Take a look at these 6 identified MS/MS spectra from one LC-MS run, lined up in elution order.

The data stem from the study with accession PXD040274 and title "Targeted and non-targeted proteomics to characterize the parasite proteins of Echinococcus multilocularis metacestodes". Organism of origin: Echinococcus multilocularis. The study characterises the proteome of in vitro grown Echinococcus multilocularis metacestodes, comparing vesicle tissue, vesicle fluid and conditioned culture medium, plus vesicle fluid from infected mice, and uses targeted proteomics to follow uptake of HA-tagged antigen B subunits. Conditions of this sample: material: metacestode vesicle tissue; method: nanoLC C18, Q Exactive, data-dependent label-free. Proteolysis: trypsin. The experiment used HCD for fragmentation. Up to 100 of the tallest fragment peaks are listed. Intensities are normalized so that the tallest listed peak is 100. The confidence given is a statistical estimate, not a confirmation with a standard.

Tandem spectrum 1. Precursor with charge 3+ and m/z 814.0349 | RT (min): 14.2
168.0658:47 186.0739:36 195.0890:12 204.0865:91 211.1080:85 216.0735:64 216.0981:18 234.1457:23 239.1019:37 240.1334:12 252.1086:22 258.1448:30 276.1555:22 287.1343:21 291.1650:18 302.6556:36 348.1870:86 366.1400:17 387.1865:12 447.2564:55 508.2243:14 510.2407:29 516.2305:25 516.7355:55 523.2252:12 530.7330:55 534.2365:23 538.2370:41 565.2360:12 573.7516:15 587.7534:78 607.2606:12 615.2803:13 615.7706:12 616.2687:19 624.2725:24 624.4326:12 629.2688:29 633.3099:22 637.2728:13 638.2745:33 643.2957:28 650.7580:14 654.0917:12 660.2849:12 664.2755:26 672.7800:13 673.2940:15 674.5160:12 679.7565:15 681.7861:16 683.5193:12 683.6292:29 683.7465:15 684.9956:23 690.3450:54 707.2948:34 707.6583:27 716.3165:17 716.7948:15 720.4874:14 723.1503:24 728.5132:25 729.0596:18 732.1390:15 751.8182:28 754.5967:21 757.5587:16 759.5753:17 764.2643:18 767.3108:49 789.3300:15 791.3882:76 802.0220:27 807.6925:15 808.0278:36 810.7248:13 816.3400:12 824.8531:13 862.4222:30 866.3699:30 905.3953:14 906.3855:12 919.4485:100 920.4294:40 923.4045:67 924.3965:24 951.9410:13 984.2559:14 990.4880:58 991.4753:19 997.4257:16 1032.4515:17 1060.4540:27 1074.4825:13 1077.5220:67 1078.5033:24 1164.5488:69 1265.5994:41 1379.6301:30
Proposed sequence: GGATNHGGDVGHNTSSAGATGGEVGGSK picked at isotope +1 (very high)
Assigned peaks:
- 919.4485: y11+
- 348.1870: y4+
- 587.7534: b13++
- 791.3882: y9+
- 1164.5488: y14+
- 923.4045: b11+
- 1077.5220: y13+
- 990.4880: y12+
- 447.2564: y5+
- 530.7330: b12++
- 690.3450: y8+
- 767.3108: b9+
- 1265.5994: y15+
- 538.2370: b6+
- 808.0278: precursor-NH3+++
- 638.2745: b14++
- 866.3699: b10+
- 862.4222: y10+
- 1379.6301: y16+
- 629.2688: b14-H2O++
- 510.2407: a6+
- 751.8182: b17-H2O++
- 1060.4540: b12+
- 234.1457: y2+
- 252.1086: NH internal
- 633.3099: y7+
- 287.1343: b4+
- 291.1650: y3+
- 216.0981: TN internal
- 716.3165: b16-H2O++
- 681.7861: b15++
- 716.7948: b16-NH3++
- 789.3300: b18++
- 807.6925: precursor-H2O+++
- 905.3953: b11-H2O+
- 824.8531: b19++
- 672.7800: b15-H2O++
- 906.3855: b11-NH3+
- 387.1865: y9-H2O++
- 816.3400: b19-NH3++
- 195.0890: HG internal

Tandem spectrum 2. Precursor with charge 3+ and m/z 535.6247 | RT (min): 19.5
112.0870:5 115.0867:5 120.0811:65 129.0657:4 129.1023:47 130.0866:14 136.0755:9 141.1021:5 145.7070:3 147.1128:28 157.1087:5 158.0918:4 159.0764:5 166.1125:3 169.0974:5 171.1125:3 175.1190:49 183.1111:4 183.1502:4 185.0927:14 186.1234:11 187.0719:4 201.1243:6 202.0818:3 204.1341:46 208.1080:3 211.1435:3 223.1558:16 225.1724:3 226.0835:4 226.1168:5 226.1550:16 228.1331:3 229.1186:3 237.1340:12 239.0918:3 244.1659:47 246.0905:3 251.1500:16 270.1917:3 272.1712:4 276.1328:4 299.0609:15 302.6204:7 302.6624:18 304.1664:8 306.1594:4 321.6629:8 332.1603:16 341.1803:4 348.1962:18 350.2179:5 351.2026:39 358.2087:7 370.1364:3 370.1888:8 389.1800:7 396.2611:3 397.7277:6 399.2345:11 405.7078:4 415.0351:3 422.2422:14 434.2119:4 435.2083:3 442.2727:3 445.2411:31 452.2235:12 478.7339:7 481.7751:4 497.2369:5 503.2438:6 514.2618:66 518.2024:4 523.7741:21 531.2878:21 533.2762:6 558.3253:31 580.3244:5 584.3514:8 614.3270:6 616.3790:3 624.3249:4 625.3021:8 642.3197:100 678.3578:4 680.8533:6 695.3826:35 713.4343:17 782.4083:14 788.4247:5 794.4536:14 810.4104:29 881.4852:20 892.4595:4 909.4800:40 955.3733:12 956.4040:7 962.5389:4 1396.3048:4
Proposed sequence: RLEDQPAVHISNPK picked at isotope +1 (very high)
Assigned peaks:
- 642.3197: b5+
- 514.2618: b4+
- 129.1023: y1-H2O+
- 244.1659: y2+
- 909.4800: b8+
- 695.3826: y6+
- 445.2411: y4+
- 558.3253: y5+
- 810.4104: b7+
- 147.1128: y1+
- 523.7741: b9++
- 881.4852: a8+
- 348.1962: y6++
- 251.1500: HI internal
- 226.1550: y2-H2O+
- 223.1558: HI-CO internal
- 130.0866: y1-NH3+
- 794.4536: y7+
- 452.2235: HISN internal
- 237.1340: VH internal
- 399.2345: b3+
- 370.1888: b6++
- 321.6629: b5++
- 358.2087: y3+
- 614.3270: a5+
- 397.7277: y7++
- 201.1243: IS internal
- 680.8533: b12++
- 350.2179: VHI internal
- 112.0870: immonium R-NH3
- 169.0974: PA internal
- 226.1168: QP internal
- 141.1021: PA-CO internal
- 497.2369: b4-NH3+
- 481.7751: y9++
- 962.5389: y9+
- 341.1803: y3-NH3+
- 183.1111: IS-H2O internal
- 678.3578: y6-NH3+
- 405.7078: b7++
- 892.4595: b8-NH3+
- 171.1125: AV internal
- 202.0818: SN internal
- 270.1917: b2+

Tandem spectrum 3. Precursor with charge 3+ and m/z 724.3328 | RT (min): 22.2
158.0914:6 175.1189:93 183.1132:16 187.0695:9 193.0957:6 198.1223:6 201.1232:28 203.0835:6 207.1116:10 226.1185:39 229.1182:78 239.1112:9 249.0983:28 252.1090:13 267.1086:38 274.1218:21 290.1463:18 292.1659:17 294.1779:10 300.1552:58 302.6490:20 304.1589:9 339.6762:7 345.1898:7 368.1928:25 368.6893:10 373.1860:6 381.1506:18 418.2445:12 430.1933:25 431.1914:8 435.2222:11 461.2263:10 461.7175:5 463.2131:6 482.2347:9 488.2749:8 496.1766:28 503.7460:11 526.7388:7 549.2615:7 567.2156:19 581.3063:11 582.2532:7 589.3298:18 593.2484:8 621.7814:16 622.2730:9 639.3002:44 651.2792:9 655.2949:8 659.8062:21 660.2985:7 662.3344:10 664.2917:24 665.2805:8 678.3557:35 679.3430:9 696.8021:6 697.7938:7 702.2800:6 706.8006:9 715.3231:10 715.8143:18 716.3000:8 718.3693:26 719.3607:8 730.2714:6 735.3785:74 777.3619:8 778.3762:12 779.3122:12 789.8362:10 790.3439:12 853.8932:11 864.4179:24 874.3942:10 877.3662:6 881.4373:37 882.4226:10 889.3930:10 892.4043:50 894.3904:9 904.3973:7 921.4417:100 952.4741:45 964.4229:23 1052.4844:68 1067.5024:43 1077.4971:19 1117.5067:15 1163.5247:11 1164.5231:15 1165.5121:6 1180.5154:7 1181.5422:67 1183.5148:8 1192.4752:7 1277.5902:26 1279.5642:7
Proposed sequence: LDAYKADDPQMGEGPYKDR picked at isotope +2 (high)
Assigned peaks:
- 921.4417: y8+
- 175.1189: y1+
- 229.1182: b2+
- 735.3785: y6+
- 1052.4844: y9+
- 300.1552: b3+
- 892.4043: b8+
- 639.3002: y11++
- 226.1185: PQ internal
- 678.3557: y5+
- 201.1232: a2+
- 1277.5902: y11+
- 368.1928: y6++
- 430.1933: KADD internal
- 864.4179: y7+
- 290.1463: y2+
- 292.1659: YK internal
- 1164.5231: y10-NH3+ iso1
- 1117.5067: b10+
- 418.2445: y3+
- 790.3439: y14++ iso1
- 1163.5247: y10-NH3+
- 581.3063: y4+
- 853.8932: y15++
- 435.2222: a4+
- 461.2263: y8++
- 789.8362: y14++
- 874.3942: b8-H2O+
- 187.0695: DA internal
- 526.7388: y9++
- 582.2532: y10-NH3++
- 339.6762: y5++
- 463.2131: b4+
- 198.1223: PQ-CO internal
- 158.0914: y1-NH3+

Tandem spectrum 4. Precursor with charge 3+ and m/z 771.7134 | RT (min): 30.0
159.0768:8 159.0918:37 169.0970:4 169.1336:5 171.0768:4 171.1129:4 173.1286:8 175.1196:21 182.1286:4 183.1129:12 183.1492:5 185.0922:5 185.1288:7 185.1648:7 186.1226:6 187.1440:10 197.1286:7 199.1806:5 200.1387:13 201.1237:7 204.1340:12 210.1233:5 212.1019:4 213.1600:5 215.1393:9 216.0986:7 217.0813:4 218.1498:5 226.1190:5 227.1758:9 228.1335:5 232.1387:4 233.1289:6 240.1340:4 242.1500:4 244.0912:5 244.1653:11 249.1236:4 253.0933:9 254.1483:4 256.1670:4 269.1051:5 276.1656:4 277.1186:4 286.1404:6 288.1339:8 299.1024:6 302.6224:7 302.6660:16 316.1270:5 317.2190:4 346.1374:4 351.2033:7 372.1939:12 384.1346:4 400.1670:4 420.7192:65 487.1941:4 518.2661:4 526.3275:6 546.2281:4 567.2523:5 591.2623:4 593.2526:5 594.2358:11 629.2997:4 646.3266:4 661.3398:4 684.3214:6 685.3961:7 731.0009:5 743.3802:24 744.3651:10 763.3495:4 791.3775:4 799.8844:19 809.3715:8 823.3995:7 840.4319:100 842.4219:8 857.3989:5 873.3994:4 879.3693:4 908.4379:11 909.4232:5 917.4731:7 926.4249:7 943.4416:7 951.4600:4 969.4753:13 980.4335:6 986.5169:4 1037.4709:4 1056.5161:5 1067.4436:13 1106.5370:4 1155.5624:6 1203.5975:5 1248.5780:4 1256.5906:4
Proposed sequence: ITTNEQGAQLTWEPPQNTAGR picked at isotope +1 (very high)
Assigned peaks:
- 840.4319: y8+
- 420.7192: y8++
- 159.0918: immonium W
- 743.3802: y7+
- 175.1196: y1+
- 969.4753: y9+
- 372.1939: y7++
- 187.1440: a2+
- 744.3651: b7+
- 215.1393: b2+
- 288.1339: TW internal
- 943.4416: b9+
- 197.1286: b2-H2O+
- 823.3995: y8-NH3+
- 216.0986: TN internal
- 926.4249: b9-NH3+
- 1155.5624: y10+
- 226.1190: PQ internal
- 316.1270: WE internal
- 1056.5161: b10+
- 244.0912: NE internal
- 646.3266: y6+
- 1256.5906: y11+
- 629.2997: y6-NH3+
- 518.2661: y5+
- 232.1387: y2+
- 242.1500: QL internal
- 951.4600: y9-H2O+

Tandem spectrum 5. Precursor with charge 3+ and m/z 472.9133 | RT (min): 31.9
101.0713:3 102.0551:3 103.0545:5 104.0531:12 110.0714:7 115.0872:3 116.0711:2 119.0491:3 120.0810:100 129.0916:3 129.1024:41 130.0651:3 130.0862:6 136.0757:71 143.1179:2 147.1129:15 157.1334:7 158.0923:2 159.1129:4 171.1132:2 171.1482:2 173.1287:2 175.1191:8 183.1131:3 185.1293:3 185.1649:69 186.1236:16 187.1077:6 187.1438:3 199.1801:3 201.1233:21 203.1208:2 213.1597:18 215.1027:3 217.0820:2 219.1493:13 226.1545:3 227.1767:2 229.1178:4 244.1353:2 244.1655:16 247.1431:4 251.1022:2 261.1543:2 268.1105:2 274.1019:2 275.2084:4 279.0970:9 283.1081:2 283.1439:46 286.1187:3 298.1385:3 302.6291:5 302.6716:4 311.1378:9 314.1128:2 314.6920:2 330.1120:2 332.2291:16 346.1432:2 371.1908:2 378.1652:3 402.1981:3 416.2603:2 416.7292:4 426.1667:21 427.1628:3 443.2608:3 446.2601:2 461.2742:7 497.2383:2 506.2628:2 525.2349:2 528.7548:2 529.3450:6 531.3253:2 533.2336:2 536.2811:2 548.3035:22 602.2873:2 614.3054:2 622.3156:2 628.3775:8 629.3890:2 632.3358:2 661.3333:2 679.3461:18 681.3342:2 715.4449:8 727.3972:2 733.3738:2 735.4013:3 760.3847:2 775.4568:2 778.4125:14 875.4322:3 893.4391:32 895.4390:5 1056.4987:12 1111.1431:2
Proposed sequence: LVFYDVMSEGKK picked at isotope +1 (very high)
Assigned peaks:
- 120.0810: immonium F
- 136.0757: immonium Y
- 185.1649: a2+
- 283.1439: FY-CO internal
- 129.1024: y1-H2O+
- 893.4391: y8+
- 548.3035: y5+
- 426.1667: FYD internal
- 679.3461: y6+
- 213.1597: b2+
- 186.1236: GK internal
- 332.2291: y3+
- 147.1129: y1+
- 778.4125: y7+
- 219.1493: VF-CO internal
- 104.0531: immonium M
- 1056.4987: y9+
- 311.1378: FY internal
- 279.0970: YD internal
- 461.2742: y4+
- 130.0862: y1-NH3+
- 187.1077: DV-CO internal
- 247.1431: VF internal
- 275.2084: y2+
- 215.1027: DV internal
- 402.1981: SEGK internal
- 378.1652: YDV internal
- 102.0551: immonium E
- 875.4322: y8-H2O+
- 443.2608: y4-H2O+
- 525.2349: VFYD internal
- 251.1022: YD-CO internal
- 602.2873: y10++
- 346.1432: DVM internal
- 274.1019: SEG internal
- 661.3333: y6-H2O+
- 528.7548: y9++
- 217.0820: SE internal

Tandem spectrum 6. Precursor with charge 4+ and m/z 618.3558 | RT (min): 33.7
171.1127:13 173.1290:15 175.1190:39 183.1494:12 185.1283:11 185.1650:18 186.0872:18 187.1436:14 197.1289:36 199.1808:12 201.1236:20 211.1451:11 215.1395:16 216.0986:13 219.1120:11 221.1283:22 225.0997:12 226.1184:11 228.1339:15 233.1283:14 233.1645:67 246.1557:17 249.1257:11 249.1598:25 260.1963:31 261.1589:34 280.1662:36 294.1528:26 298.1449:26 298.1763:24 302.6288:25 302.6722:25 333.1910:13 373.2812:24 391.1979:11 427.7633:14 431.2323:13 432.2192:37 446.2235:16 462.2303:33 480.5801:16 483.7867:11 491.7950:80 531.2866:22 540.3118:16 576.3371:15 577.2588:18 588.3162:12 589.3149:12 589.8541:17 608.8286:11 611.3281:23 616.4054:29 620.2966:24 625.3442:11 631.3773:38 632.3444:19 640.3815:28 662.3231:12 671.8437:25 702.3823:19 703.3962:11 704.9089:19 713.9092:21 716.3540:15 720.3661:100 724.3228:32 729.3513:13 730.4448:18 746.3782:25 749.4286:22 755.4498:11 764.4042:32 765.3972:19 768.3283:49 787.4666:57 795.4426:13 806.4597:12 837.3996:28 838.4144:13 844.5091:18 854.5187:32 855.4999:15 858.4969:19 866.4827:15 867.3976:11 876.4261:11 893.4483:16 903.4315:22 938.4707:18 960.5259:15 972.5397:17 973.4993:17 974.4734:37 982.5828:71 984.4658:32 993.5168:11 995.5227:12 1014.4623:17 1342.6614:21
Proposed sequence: KPRPLYVQPVTFANAGNGSVILK picked at isotope +1 (very high)
Assigned peaks:
- 491.7950: b8++
- 982.5828: b8+
- 787.4666: y8+
- 631.3773: b11-H2O++
- 280.1662: PVT-H2O internal
- 854.5187: b7+
- 260.1963: y2+
- 616.4054: y6+
- 640.3815: b11++
- 298.1763: PVT internal
- 373.2812: y3+
- 749.4286: b13++
- 713.9092: b12++
- 858.4969: y9+
- 704.9089: b12-H2O++
- 730.4448: y7+
- 589.8541: b10++
- 972.5397: y10+
- 540.3118: b9++
- 427.7633: b7++
- 187.1436: y3++
- 806.4597: b14++
- 755.4498: b6+
- 391.1979: YVQ internal